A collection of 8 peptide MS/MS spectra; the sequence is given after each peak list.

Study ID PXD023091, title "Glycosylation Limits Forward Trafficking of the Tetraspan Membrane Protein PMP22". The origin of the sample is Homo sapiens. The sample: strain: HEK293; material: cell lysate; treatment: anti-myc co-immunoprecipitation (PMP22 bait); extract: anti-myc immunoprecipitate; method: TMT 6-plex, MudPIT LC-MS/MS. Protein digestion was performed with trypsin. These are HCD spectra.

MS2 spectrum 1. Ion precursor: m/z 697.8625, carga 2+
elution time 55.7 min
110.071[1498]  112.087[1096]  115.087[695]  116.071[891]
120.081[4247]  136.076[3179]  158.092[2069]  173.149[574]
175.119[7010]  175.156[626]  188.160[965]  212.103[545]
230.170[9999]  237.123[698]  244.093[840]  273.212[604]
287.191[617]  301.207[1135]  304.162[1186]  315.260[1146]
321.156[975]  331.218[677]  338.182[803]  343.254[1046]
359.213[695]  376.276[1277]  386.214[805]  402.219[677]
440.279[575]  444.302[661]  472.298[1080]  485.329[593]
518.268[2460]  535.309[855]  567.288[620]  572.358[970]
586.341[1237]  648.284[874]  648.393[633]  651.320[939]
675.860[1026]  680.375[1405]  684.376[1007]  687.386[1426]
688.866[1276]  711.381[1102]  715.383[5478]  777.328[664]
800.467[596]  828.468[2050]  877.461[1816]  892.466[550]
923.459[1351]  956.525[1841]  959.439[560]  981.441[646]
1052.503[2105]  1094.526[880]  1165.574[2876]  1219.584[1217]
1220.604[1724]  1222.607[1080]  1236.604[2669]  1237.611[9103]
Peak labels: 175.119 y(1)+ +R, 518.268 y(5)+, 287.191 b(1)+ +[+229.1629]-G, 535.309 b(3)+ +FT, 648.393 b(4)+ +L, 877.461 b(6)+ +ND, 1220.604 b(10)+, 158.092 y(1)-NH3+, 688.866 precursor-H2O++, 112.087 imm R-NH3, 120.081 imm F, 230.170 whole tag
Candidate peptides:
#1 [+229.1629]-GFTLNDAANSR | very high
Bonds covered: 5 of 10 | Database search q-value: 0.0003

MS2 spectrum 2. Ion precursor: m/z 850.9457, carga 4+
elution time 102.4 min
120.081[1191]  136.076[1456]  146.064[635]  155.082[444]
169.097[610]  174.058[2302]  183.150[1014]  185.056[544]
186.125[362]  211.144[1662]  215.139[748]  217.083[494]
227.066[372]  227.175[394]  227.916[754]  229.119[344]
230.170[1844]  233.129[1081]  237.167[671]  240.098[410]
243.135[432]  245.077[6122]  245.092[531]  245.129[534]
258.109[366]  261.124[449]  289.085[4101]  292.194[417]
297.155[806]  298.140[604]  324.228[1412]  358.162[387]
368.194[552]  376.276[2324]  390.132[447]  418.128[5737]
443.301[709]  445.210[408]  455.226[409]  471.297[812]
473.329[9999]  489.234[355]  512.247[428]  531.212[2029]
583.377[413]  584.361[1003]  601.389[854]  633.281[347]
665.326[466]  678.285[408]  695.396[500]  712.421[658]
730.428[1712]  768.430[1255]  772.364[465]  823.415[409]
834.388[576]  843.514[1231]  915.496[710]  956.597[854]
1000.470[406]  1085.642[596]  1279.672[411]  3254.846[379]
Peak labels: 376.276 y(1)+ +K[+229.1629], 473.329 y(2)+ +P, 237.167 y(2)++, 601.389 y(3)+ +Q, 730.428 y(4)+ +E, 843.514 y(5)+ +I, 956.597 y(6)+ +I, 1085.642 y(7)+ +E, 174.058 b(1)+ +[+42.0106]-M, 289.085 b(2)+ +D, 418.128 b(3)+ +E, 531.212 b(4)+ +L, 678.285 b(5)+ +F, 583.377 y(3)-H2O+, 584.361 y(3)-NH3+, 712.421 y(4)-H2O+, 146.064 a(1)+, 390.132 a(3)+, 155.082 GP internal, 169.097 PA internal, 183.150 PL-CO internal, 211.144 PL internal, 215.139 EL-CO internal, 217.083 DE-CO internal, 227.066 DE-H2O internal, 227.175 LI internal, 229.119 VE internal, 233.129 PY-CO internal, 240.098 EQ-H2O internal, 243.135 EL internal, 245.077 DE internal, 245.129 FP internal, 258.109 EQ internal, 261.124 PY internal, 297.155 PAQ internal, 298.140 PAE internal, 324.228 PLI internal, 358.162 DEL internal, 368.194 PAQA internal, 445.210 FPAE internal, 455.226 PAQAS internal, 471.297 LFPL internal, 489.234 PYVE internal, 512.247 PAQASG internal, 120.081 imm F, 136.076 imm Y, 230.170 whole tag
Candidate peptides:
#1 [+42.0106]-MDELFPLIFPAEPAQASGPYVEIIEQPK[+229.1629] | high
Bonds covered: 12 of 27 | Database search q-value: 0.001

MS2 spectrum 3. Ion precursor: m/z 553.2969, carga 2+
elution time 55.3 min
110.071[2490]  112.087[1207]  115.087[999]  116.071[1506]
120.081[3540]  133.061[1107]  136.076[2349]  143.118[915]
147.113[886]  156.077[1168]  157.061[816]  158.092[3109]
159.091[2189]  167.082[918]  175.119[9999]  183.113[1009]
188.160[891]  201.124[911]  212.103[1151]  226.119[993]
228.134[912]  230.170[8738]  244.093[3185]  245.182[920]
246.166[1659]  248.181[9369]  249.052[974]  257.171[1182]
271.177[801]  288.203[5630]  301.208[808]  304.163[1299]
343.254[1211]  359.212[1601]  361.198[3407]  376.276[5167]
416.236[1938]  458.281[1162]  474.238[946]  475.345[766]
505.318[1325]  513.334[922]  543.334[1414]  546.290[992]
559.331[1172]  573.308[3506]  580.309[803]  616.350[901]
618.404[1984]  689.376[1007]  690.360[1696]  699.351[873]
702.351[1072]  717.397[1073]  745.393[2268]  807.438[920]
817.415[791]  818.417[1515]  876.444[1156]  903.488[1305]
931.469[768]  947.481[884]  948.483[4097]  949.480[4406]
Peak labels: 175.119 y(1)+ +R, 361.198 y(2)+ +W, 690.360 y(5)+ +VTE, 301.208 b(1)+ +[+229.1629]-A, 416.236 b(2)+ +D, 616.350 b(4)+ +VT, 745.393 b(5)+ +E, 931.469 b(6)+ +W, 158.092 y(1)-NH3+, 717.397 a(5)+, 112.087 imm R-NH3, 159.091 imm W, 230.170 whole tag
Candidate peptides:
#1 [+229.1629]-ADVTEWR | high
Bonds covered: 5 of 6 | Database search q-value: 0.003

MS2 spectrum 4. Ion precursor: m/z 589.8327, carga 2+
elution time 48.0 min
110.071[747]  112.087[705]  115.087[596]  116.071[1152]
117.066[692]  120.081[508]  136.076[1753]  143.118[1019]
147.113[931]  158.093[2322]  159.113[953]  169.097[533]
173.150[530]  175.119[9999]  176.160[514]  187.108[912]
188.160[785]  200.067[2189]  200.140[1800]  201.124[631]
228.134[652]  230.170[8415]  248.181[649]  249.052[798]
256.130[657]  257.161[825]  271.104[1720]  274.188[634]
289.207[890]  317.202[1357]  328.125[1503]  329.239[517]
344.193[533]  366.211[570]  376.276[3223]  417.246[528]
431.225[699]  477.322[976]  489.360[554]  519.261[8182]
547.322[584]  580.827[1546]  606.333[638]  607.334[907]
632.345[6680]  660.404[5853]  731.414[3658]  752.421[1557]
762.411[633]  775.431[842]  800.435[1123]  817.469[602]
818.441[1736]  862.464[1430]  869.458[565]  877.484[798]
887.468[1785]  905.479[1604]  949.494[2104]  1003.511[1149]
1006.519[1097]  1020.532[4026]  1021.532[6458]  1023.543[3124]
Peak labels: 175.119 y(1)+ +R, 274.188 y(2)+ +V, 547.322 y(5)+ +VSS, 660.404 y(6)+ +I, 775.431 y(7)+ +D, 862.464 y(8)+ +S, 317.202 b(1)+ +[+229.1629]-S, 519.261 b(3)+ +SD, 632.345 b(4)+ +I, 731.414 b(5)+ +V, 818.441 b(6)+ +S, 905.479 b(7)+ +S, 158.093 y(1)-NH3+, 257.161 y(2)-NH3+, 344.193 y(3)-NH3+, 431.225 y(4)-NH3+, 800.435 b(6)-H2O+, 887.468 b(7)-H2O+, 289.207 a(1)+, 877.484 a(7)+, 580.827 precursor-H2O++, 159.113 VS-CO internal, 169.097 VS-H2O internal, 187.108 VS internal, 112.087 imm R-NH3, 230.170 whole tag
Candidate peptides:
#1 [+229.1629]-SSDIVSSVR | very high
Bonds covered: 8 of 8 | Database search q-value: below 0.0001

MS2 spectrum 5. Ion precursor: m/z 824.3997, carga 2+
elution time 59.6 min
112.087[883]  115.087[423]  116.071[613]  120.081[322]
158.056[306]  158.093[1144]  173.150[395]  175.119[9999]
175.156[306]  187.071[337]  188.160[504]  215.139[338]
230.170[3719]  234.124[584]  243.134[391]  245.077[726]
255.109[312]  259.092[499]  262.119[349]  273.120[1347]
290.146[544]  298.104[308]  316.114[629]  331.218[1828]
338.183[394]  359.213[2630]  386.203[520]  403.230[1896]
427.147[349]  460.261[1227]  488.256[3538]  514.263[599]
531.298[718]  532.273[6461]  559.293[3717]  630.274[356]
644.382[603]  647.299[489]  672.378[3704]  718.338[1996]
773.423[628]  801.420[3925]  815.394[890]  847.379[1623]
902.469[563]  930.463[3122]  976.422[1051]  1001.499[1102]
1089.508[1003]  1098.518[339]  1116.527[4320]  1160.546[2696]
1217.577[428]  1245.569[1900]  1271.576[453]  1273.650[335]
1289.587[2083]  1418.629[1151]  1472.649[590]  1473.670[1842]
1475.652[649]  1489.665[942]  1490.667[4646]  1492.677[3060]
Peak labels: 175.119 y(1)+ +R, 290.146 y(2)+ +D, 403.230 y(3)+ +L, 532.273 y(4)+ +E, 647.299 y(5)+ +D, 718.338 y(6)+ +A, 847.379 y(7)+ +E, 976.422 y(8)+ +E, 1089.508 y(9)+ +L, 1160.546 y(10)+ +A, 1289.587 y(11)+ +E, 359.213 b(1)+ +[+229.1629]-E, 488.256 b(2)+ +E, 559.293 b(3)+ +A, 672.378 b(4)+ +L, 801.420 b(5)+ +E, 930.463 b(6)+ +E, 1001.499 b(7)+ +A, 1116.527 b(8)+ +D, 1245.569 b(9)+ +E, 1473.670 b(11)+ +LD, 158.093 y(1)-NH3+, 273.120 y(2)-NH3+, 386.203 y(3)-NH3+, 514.263 y(4)-H2O+, 630.274 y(5)-NH3+, 1271.576 y(11)-H2O+, 1098.518 b(8)-H2O+, 331.218 a(1)+, 460.261 a(2)+, 531.298 a(3)+, 644.382 a(4)+, 773.423 a(5)+, 902.469 a(6)+, 1217.577 a(9)+, 815.394 precursor-H2O++, 187.071 AD internal, 215.139 LE-CO internal, 243.134 LE internal, 245.077 DE internal, 259.092 EE internal, 298.104 EAD-H2O internal, 316.114 EAD internal, 112.087 imm R-NH3, 230.170 whole tag
Candidate peptides:
#1 [+229.1629]-EEALEEADELDR | very high
Bonds covered: 11 of 11 | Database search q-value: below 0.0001

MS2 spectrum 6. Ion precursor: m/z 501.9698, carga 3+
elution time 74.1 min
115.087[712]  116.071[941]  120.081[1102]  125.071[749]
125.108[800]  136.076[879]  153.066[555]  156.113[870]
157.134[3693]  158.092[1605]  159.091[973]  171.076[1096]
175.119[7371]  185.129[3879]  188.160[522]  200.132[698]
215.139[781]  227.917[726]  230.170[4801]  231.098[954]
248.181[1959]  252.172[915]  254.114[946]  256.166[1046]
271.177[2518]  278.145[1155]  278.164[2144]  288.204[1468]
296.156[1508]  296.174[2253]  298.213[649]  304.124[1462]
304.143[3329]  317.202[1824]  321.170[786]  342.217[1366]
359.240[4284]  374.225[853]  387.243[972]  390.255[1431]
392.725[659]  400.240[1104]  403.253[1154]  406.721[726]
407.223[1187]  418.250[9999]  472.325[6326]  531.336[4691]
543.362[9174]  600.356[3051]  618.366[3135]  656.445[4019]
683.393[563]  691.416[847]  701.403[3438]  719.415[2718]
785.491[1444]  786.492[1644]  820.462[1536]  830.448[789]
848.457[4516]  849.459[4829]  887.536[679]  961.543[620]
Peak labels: 175.119 y(1)+ +R, 288.204 y(2)+ +L, 359.240 y(3)+ +A, 472.325 y(4)+ +L, 543.362 y(5)+ +A, 656.445 y(6)+ +L, 785.491 y(7)+ +E, 317.202 b(1)+ +[+229.1629]-S, 418.250 b(2)+ +T, 531.336 b(3)+ +I, 618.366 b(4)+ +S, 719.415 b(5)+ +T, 848.457 b(6)+ +E, 961.543 b(7)+ +L, 158.092 y(1)-NH3+, 271.177 y(2)-NH3+, 342.217 y(3)-NH3+, 400.240 b(2)-H2O+, 600.356 b(4)-H2O+, 701.403 b(5)-H2O+, 830.448 b(6)-H2O+, 390.255 a(2)+, 691.416 a(5)+, 820.462 a(6)+, 157.134 LA-CO internal, 185.129 LA internal, 215.139 TI internal, 231.098 TE internal, 256.166 ALA internal, 298.213 LAL internal, 230.170 whole tag, 849.459 b(6)+ M+1
Candidate peptides:
#1 [+229.1629]-STISTELALALR | very high
Bonds covered: 11 of 11 | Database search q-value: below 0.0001

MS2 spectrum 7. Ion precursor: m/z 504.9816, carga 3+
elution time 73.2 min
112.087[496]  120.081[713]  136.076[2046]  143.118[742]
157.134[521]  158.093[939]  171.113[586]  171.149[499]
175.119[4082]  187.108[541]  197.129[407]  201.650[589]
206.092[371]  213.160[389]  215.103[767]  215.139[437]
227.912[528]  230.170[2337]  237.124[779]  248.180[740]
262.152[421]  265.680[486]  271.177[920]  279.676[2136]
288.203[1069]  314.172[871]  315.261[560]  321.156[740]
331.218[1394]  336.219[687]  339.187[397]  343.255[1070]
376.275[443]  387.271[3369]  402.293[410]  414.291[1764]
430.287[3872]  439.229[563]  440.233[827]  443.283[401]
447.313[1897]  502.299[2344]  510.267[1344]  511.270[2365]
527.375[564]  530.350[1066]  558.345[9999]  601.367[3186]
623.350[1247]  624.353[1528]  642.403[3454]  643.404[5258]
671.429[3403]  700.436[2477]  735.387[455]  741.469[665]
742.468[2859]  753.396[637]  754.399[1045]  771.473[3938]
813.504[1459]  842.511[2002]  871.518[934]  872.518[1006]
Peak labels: 175.119 y(1)+ +R, 288.203 y(2)+ +I, 387.271 y(3)+ +V, 502.299 y(4)+ +D, 601.367 y(5)+ +V, 700.436 y(6)+ +V, 771.473 y(7)+ +A, 842.511 y(8)+ +A, 331.218 b(1)+ +[+229.1629]-T, 430.287 b(2)+ +V, 558.345 b(3)+ +Q, 671.429 b(4)+ +I, 742.468 b(5)+ +A, 813.504 b(6)+ +A, 158.093 y(1)-NH3+, 271.177 y(2)-NH3+, 402.293 a(2)+, 530.350 a(3)+, 143.118 AV-CO internal, 171.113 AV internal, 187.108 VD-CO internal, 213.160 VI internal, 215.103 VD internal, 314.172 VVD internal, 112.087 imm R-NH3, 230.170 whole tag
Candidate peptides:
#1 [+229.1629]-TVQIAAVVDVIR | very high
Bonds covered: 11 of 11 | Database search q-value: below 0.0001

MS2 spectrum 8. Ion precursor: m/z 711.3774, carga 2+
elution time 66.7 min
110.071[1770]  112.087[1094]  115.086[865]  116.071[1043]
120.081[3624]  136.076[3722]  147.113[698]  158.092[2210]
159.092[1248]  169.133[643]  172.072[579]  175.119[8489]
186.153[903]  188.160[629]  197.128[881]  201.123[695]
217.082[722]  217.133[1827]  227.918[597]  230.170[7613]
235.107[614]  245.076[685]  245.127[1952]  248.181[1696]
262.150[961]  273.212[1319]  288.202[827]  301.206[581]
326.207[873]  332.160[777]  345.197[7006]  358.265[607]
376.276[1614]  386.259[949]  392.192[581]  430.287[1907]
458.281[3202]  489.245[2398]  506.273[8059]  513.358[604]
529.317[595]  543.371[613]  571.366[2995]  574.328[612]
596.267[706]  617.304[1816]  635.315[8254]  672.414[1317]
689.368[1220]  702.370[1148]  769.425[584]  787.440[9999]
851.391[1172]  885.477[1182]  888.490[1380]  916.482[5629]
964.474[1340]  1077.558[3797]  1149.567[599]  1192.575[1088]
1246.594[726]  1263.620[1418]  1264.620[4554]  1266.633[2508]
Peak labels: 175.119 y(1)+ +R, 262.150 y(2)+ +S, 506.273 y(4)+ +PF, 635.315 y(5)+ +E, 851.391 y(7)+ +TD, 964.474 y(8)+ +L, 1077.558 y(9)+ +L, 345.197 b(1)+ +[+229.1629]-D, 458.281 b(2)+ +L, 571.366 b(3)+ +L, 672.414 b(4)+ +T, 787.440 b(5)+ +D, 916.482 b(6)+ +E, 158.092 y(1)-NH3+, 245.127 y(2)-NH3+, 392.192 y(3)-NH3+, 489.245 y(4)-NH3+, 617.304 y(5)-H2O+, 769.425 b(5)-H2O+, 430.287 a(2)+, 543.371 a(3)+, 888.490 a(6)+, 702.370 precursor-H2O++, 217.082 TD internal, 235.107 FS internal, 245.076 DE internal, 332.160 PFS internal, 112.087 imm R-NH3, 120.081 imm F, 230.170 whole tag
Candidate peptides:
#1 [+229.1629]-DLLTDEPFSR | very high
Bonds covered: 8 of 9 | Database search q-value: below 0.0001